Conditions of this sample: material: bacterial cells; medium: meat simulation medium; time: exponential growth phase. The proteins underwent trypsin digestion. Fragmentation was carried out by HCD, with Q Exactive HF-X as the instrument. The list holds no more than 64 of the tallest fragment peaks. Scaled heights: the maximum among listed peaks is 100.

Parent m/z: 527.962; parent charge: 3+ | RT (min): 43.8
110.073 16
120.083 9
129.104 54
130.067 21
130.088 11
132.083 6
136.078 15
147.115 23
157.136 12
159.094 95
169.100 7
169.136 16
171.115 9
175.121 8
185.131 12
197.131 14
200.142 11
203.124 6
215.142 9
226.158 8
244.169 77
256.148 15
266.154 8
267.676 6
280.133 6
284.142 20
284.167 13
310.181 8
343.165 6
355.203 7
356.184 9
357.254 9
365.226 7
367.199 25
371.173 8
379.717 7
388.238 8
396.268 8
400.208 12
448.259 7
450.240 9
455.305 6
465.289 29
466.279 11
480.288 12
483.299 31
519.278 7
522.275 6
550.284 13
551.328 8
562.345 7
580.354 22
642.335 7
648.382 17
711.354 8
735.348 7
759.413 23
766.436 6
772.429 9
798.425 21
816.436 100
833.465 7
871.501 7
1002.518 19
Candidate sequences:
1. KAPVSPWGQ[Ammonia-loss]PALGYK (likely)
Observed mass: 1580.864 Da
Matched peaks:
110.073 16 unknown
120.083 9 unknown
129.104 54 y1-H2O
130.067 21 unknown
130.088 11 y1-NH3
132.083 6 unknown
136.078 15 imm Y
147.115 23 y1
157.136 12 internal AL-CO
159.094 95 imm W
169.100 7 internal AP
169.136 16 internal PV-CO
171.115 9 internal LG
175.121 8 unknown
185.131 12 internal AL
197.131 14 internal PV
200.142 11 b2
203.124 6 unknown
215.142 9 unknown
226.158 8 unknown
244.169 77 unknown
256.148 15 internal PW-CO
266.154 8 unknown
267.676 6 unknown
280.133 6 internal Q[Ammonia-loss]PA
284.142 20 internal PW
284.167 13 unknown
310.181 8 y2
343.165 6 unknown
355.203 7 internal APVS
356.184 9 unknown
357.254 9 unknown
365.226 7 unknown
367.199 25 y3
371.173 8 unknown
379.717 7 unknown
388.238 8 unknown
396.268 8 b4
400.208 12 y8-NH3^2+
448.259 7 unknown
450.240 9 unknown
455.305 6 a5
465.289 29 b5-H2O
466.279 11 unknown
480.288 12 y4
483.299 31 b5
519.278 7 unknown
522.275 6 unknown
550.284 13 unknown
551.328 8 y5
562.345 7 b6-H2O
580.354 22 b6
642.335 7 unknown
648.382 17 y6
711.354 8 unknown
735.348 7 unknown
759.413 23 y7
766.436 6 b7
772.429 9 unknown
798.425 21 unknown
816.436 100 y8
833.465 7 unknown
871.501 7 unknown
1002.518 19 y9